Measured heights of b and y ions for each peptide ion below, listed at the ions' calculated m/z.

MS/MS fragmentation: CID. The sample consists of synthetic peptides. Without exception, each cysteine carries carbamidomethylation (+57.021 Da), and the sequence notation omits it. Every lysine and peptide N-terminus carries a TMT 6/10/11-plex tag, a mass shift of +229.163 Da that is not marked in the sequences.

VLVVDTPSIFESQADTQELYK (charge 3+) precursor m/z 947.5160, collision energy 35
539.339 (100%) <y(2)>
376.276 (86%) <y(1)>
856.534 (53%) <b(6)>
1153.703 (53%) <b(9)>
909.524 (52%) <y(5)>
1125.599 (50%) <y(7)>
781.466 (48%) <y(4)>
541.391 (39%) <b(3)>
652.423 (37%) <y(3)>
1010.572 (37%) <y(6)>
1196.636 (28%) <y(8)>
640.460 (22%) <b(4)>
755.486 (20%) <b(5)>
900.964 (20%) <y(13)(2+)>
1150.578 (19%) <y(18)(2+)>
1300.771 (19%) <b(10)>
1429.814 (19%) <b(11)>
1687.838 (17%) <y(12)>
1256.655 (16%) <y(20)(2+)>
770.888 (14%) <y(11)(2+)>
844.422 (14%) <y(12)(2+)>
993.007 (14%) <y(15)(2+)>
329.239 (12%) <b(1)>
442.323 (12%) <b(2)>
1040.619 (12%) <b(8)>
563.303 (9%) <y(7)(2+)>
1516.846 (9%) <b(12)>
706.367 (8%) <y(10)(2+)>
1200.113 (8%) <y(19)(2+)>
1411.727 (8%) <y(10)>
1932.016 (8%) <b(16)>
662.851 (6%) <y(9)(2+)>
1101.044 (6%) <y(17)(2+)>
1540.769 (6%) <y(11)>
598.822 (5%) <y(8)(2+)>
953.587 (5%) <b(7)>
1324.695 (5%) <y(9)>
1715.942 (5%) <b(14)>
1644.905 (3%) <b(13)>
505.790 (2%) <y(6)(2+)>

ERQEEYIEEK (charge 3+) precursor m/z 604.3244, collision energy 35
634.361 (100%) <y(3)>
653.827 (100%) <b(8)(2+)>
451.232 (93%) <b(5)(2+)>
532.764 (91%) <b(6)(2+)>
505.318 (77%) <y(2)>
376.276 (68%) <y(1)>
589.306 (59%) <b(7)(2+)>
718.349 (45%) <b(9)(2+)>
747.445 (43%) <y(4)>
386.711 (42%) <b(4)(2+)>
910.508 (28%) <y(5)>
1064.521 (14%) <b(6)>
1039.551 (12%) <y(6)>
515.314 (10%) <b(2)>
359.213 (9%) <b(1)>
901.458 (9%) <b(5)>
258.161 (8%) <b(2)(2+)>
322.190 (8%) <b(3)(2+)>
1177.605 (6%) <b(7)>
1306.648 (5%) <b(8)>
455.758 (4%) <y(5)(2+)>
584.800 (4%) <y(7)(2+)>
772.415 (4%) <b(4)>
374.226 (3%) <y(4)(2+)>
643.372 (3%) <b(3)>
1168.594 (3%) <y(7)>
1435.690 (3%) <b(9)>
520.279 (2%) <y(6)(2+)>
726.880 (2%) <y(9)(2+)>
1296.652 (2%) <y(8)>
188.642 (1%) <y(1)(2+)>

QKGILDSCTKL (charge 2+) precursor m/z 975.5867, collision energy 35
1113.703 (100%) <b(6)>
837.470 (95%) <y(5)>
910.039 (41%) <b(10)(2+)>
715.487 (36%) <b(2)>
1235.687 (20%) <y(9)>
952.497 (17%) <y(6)>
885.592 (13%) <b(4)>
590.407 (11%) <y(3)>
796.976 (11%) <y(10)(2+)>
1065.581 (11%) <y(7)>
489.360 (10%) <y(2)>
557.355 (5%) <b(6)(2+)>
772.508 (5%) <b(3)>
998.676 (5%) <b(5)>
1592.945 (5%) <y(10)>
358.229 (4%) <b(1)>
1200.735 (4%) <b(7)>
600.871 (3%) <b(7)(2+)>
750.438 (3%) <y(4)>
1461.814 (2%) <b(9)>
680.887 (1%) <b(8)(2+)>
1360.766 (1%) <b(8)>

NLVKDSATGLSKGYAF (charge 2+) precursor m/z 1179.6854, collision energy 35
1028.651 (100%) <b(5)>
1097.146 (81%) <b(15)(2+)>
1330.720 (64%) <y(11)>
1061.627 (59%) <b(14)(2+)>
1243.688 (44%) <y(10)>
1115.682 (37%) <b(6)>
1014.582 (32%) <y(7)>
980.096 (31%) <b(13)(2+)>
951.585 (30%) <b(12)(2+)>
901.498 (23%) <y(6)>
1344.789 (18%) <b(9)>
913.624 (15%) <b(4)>
1071.604 (15%) <y(8)>
1457.873 (13%) <b(10)>
1008.083 (12%) <y(15)(2+)>
672.898 (11%) <b(9)(2+)>
1445.747 (11%) <y(12)>
556.366 (9%) <b(3)>
814.466 (9%) <y(5)>
1803.005 (9%) <y(13)>
457.297 (7%) <b(2)>
729.440 (6%) <b(10)(2+)>
1287.767 (5%) <b(8)>
1186.720 (4%) <b(7)>
1902.163 (4%) <b(12)>
1544.905 (3%) <b(11)>
344.213 (2%) <b(1)>
644.387 (1%) <b(8)(2+)>
772.956 (1%) <b(11)(2+)>

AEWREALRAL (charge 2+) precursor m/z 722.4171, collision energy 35
621.351 (100%) <b(8)(2+)>
507.796 (93%) <y(8)(2+)>
430.250 (84%) <b(2)>
543.361 (77%) <y(5)>
656.870 (77%) <b(9)(2+)>
1014.584 (61%) <y(8)>
901.473 (44%) <b(5)>
672.404 (34%) <y(6)>
772.430 (24%) <b(4)>
301.207 (16%) <b(1)>
451.240 (16%) <b(5)(2+)>
1085.594 (14%) <b(7)>
616.329 (13%) <b(3)>
972.510 (13%) <b(6)>
472.324 (10%) <y(4)>
359.240 (7%) <y(3)>
486.759 (7%) <b(6)(2+)>
572.317 (6%) <y(9)(2+)>
828.505 (4%) <y(7)>
1143.627 (4%) <y(9)>
414.756 (1%) <y(7)(2+)>

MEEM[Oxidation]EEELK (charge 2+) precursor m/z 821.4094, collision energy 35
489.360 (100%) <y(2)>
619.296 (88%) <b(3)>
1153.459 (80%) <b(7)>
618.402 (63%) <y(3)>
490.253 (61%) <b(2)>
747.445 (58%) <y(4)>
376.276 (57%) <y(1)>
1024.417 (44%) <b(6)>
1266.543 (44%) <b(8)>
1152.566 (39%) <y(7)>
895.374 (35%) <b(5)>
1023.523 (35%) <y(6)>
876.488 (26%) <y(5)>
1281.608 (25%) <y(8)>
361.211 (22%) <b(1)>
766.331 (20%) <b(4)>
576.786 (2%) <y(7)(2+)>

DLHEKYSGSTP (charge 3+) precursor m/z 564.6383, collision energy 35
788.922 (100%) <b(10)(2+)>
738.398 (39%) <b(9)(2+)>
622.856 (24%) <b(6)(2+)>
458.281 (18%) <b(2)>
345.197 (13%) <b(1)>
541.324 (13%) <b(5)(2+)>
694.882 (13%) <b(8)(2+)>
674.359 (11%) <y(10)(2+)>
666.372 (8%) <b(7)(2+)>
362.695 (5%) <b(4)(2+)>
217.118 (3%) <y(2)>
298.174 (3%) <b(3)(2+)>
595.340 (3%) <b(3)>
724.383 (3%) <b(4)>

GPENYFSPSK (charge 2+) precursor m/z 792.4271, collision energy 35
560.361 (100%) <y(3)>
1024.494 (63%) <b(7)>
376.276 (23%) <y(1)>
1208.578 (9%) <b(9)>
463.308 (8%) <y(2)>
600.809 (8%) <y(8)(2+)>
1121.547 (3%) <b(8)>
513.287 (2%) <b(3)>
287.192 (1%) <b(1)>
627.330 (1%) <b(4)>